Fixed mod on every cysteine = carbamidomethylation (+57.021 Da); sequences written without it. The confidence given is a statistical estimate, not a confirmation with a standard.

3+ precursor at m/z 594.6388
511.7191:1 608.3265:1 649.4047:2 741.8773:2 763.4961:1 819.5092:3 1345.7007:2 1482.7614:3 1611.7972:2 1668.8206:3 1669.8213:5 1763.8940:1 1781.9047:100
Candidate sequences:
* IGEHMEEHGIK(hib)FIR [0.35]
Precursor neutral mass: 1780.895 Da
Explained peaks:
649.4047	y4+
741.8773	y11++
819.5092	y6+
1345.7007	y10+
1482.7614	y11+
1611.7972	y12+
1668.8206	y13+
1669.8213	y13+ 13C
1781.9047	precursor+

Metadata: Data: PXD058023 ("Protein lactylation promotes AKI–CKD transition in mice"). Sample source (organism): Mus musculus. Cleaved with trypsin. Source instrument: timsTOF Pro. The software merged each recognised isotope cluster into one peak at charge 1.